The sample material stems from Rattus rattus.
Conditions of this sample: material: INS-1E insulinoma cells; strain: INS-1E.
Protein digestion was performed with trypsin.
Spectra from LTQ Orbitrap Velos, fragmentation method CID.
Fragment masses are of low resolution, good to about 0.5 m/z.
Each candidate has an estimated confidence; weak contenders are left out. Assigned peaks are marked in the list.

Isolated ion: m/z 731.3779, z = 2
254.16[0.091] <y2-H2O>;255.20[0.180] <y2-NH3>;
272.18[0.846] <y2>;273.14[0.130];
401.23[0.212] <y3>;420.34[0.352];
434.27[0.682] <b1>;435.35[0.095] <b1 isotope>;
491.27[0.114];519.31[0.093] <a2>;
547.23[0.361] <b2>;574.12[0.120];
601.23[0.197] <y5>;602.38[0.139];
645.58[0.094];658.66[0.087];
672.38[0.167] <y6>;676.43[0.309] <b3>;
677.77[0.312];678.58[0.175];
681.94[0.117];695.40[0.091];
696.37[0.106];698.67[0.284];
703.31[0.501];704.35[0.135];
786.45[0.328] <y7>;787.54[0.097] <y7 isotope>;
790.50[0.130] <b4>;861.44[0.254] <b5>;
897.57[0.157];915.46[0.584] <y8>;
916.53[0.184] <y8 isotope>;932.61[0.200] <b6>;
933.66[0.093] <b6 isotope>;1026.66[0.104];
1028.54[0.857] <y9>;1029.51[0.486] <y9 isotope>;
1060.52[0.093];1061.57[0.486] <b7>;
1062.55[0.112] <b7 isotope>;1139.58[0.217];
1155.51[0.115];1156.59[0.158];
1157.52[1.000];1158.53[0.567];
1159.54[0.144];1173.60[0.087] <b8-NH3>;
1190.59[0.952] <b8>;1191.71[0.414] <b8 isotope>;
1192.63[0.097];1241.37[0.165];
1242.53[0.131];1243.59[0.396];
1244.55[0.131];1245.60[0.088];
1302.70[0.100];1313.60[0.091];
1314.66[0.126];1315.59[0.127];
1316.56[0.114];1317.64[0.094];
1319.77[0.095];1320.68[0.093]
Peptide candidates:
  [iTRAQ8plex]-EIENAAEEPR: 99%
Elemental formula: C54[13C]7H100N17[15N]O23
Calculated mass: 1460.7414 Da
Precursor error: -0.1 ppm
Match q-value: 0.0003
Stretches of unproven order: P9-R10